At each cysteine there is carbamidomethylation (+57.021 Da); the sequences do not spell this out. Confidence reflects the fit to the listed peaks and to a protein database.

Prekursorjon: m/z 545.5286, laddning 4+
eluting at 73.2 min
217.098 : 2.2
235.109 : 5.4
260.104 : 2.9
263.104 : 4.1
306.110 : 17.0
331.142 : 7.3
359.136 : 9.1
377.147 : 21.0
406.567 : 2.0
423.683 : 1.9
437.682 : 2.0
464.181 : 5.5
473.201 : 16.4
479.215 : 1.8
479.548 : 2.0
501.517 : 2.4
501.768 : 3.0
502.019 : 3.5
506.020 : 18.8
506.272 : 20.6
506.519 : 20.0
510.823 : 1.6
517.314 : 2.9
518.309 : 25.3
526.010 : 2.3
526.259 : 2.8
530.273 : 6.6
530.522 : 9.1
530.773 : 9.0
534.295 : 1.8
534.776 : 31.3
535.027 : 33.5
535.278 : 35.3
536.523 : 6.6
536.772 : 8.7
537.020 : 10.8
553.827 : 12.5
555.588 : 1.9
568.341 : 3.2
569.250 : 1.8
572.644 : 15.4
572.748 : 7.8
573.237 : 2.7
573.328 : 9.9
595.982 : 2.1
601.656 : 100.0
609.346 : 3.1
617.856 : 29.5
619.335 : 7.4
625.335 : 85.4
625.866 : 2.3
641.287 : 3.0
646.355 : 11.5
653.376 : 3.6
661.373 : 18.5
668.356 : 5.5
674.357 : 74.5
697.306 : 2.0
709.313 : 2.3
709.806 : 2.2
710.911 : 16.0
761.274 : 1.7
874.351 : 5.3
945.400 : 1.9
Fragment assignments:
ion	m/z
y9(2+)	518.31
y10(2+) +A	553.83
y11(2+) +Q	617.86
y12(2+) +A	653.38
y15(3+) +CHL	572.64
y16(3+) +S	601.66
y17(3+) +A	625.34
y18(3+) +F	674.36
y18(4+)	506.02
b2 +(carb)-DF	306.11
b3 +A	377.15
b4 +S	464.18
b6 +CH	761.27
b7 +L	874.35
b7(2+)	437.68
b8 +A	945.40
b8(2+)	473.20
b10(2+) +QA	572.75
y11-NH3(2+)	609.35
b3-H2O	359.14
y18(4+) 13C	506.27
y18(4+) 13C2	506.52
Peptide call: (carb)-DFASCHLAQAPNHVVVSRK (70%)

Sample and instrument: Taxonomy: Mus musculus. Sample conditions: run type: fraction series; strain: C57BL/6; material: cerebellum; extract: synaptosome fraction; treatment: DSSO cross-linking; fraction: SCX fraction 19. Digest: trypsin. Instrument: LTQ Orbitrap Elite, CID.